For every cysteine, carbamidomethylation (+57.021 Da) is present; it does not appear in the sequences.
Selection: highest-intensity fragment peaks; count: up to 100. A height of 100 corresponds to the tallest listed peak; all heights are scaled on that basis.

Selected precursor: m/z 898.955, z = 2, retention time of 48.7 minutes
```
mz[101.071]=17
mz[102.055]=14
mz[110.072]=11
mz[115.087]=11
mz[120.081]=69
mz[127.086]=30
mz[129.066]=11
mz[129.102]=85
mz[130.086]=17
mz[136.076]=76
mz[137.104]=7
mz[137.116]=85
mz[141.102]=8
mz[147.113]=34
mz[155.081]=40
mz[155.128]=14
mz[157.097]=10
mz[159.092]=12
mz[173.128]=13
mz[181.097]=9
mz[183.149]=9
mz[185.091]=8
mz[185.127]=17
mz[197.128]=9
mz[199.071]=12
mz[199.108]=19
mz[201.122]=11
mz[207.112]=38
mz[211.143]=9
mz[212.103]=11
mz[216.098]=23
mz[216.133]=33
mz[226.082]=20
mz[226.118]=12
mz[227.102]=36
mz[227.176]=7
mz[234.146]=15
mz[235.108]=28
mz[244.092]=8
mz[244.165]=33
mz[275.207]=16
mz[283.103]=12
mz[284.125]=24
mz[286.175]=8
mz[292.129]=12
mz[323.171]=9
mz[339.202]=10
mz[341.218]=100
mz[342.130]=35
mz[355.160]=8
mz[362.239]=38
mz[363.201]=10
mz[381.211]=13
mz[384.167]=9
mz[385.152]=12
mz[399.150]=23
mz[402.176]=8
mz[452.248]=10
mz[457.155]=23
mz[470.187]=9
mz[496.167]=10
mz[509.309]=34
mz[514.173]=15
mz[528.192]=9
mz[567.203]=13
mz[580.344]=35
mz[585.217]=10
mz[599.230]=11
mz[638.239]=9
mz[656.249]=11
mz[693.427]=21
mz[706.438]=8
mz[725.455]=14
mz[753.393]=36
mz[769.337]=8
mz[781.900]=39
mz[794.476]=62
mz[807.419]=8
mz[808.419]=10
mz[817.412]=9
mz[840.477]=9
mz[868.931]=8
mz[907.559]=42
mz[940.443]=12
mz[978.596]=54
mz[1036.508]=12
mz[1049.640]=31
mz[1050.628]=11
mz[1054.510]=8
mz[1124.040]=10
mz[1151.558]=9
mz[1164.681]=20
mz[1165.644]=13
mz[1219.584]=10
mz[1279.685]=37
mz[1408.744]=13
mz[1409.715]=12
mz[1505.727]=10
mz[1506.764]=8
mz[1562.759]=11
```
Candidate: YAGPEDDAAITLAFSKK [almost certain]
Calculated mass: 1795.8992 Da; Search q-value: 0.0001; Protein: DNA topoisomerase 2-beta (TOP2B, Q02880); Location: 661-677; Taxon: Homo sapiens; Neutral mass: 1795.895 Da; Order taken from the database: Y1-A2
Peak assignments: 102.055 = imm E, 120.081 = imm F, 129.102 = y1-H2O, 130.086 = y1-NH3, 136.076 = imm Y, 147.113 = y1, 207.112 = a2, 226.118 = AGP internal, 235.108 = b2, 275.207 = y2, 284.125 = GPE internal, 286.175 = AIT internal, 292.129 = b3, 342.130 = PED internal, 355.160 = AGPE internal, 362.239 = y3, 363.201 = FSK internal, 399.150 = GPED internal, 457.155 = PEDD internal, 509.309 = y4, 528.192 = PEDDA internal, 580.344 = y5, 599.230 = PEDDAA internal, 693.427 = y6, 753.393 = y14²⁺, 781.900 = y15²⁺, 794.476 = y7, 808.419 = y16-H2O²⁺, 907.559 = y8, 978.596 = y9, 1049.640 = y10, 1279.685 = y12, 1408.744 = y13

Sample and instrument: The sample derives from Homo sapiens. Conditions of this sample: strain: HEK293T; material: nuclear extract pull-down; extract: mononucleosome pull-down, in-gel digest; bait: H2AK119ub1 mononucleosome and unmodified H2A mononucleosome mixed. The proteins had been digested by trypsin. Instrument: Q Exactive (fragmentation by HCD).